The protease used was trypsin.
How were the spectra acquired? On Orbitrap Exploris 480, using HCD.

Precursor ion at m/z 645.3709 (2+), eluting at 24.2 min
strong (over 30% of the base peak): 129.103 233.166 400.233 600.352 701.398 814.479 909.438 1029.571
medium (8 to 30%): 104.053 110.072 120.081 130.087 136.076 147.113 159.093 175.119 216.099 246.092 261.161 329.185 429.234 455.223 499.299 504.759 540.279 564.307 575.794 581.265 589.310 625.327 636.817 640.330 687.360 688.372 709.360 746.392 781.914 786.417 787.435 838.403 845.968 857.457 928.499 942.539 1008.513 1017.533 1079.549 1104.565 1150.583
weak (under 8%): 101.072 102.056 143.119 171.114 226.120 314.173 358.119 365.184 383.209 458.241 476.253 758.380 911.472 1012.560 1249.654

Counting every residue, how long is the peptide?
Residues: 12.

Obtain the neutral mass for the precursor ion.
It comes to 1288.727 Da, via (m/z − 1.00728) × 2.

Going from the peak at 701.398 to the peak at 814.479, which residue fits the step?
Gap 113.081: leucine or isoleucine (L/I), residue mass 113.084.

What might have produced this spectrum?
LFSQLTTVPAGR - 99%

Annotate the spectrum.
{"y1": 175.119, "y4": 400.233, "y5": 499.299, "y6": 600.352, "y7": 701.398, "y8": 814.479, "y9": 942.539, "y10": 1029.571, "b2": 261.161, "b4": 476.253, "y4-NH3": 383.209, "y10-NH3": 1012.560, "b4-H2O": 458.241, "a2": 233.166, "int. SQ": 216.099, "int. PAG": 226.120, "int. SQL": 329.185, "Imm-Q": 101.072, "Imm-F": 120.081}
Looks chimeric with: MNKAELVAAVAEKTDMSK (3+), giving y1 147.113, b2 246.092, y3 365.184, y5 581.265, y6 709.360, b7 786.417, y7 838.403, b8 857.457, y8 909.438, b9 928.499, y9 1008.513, y10 1079.549, y11 1150.583, y12 1249.654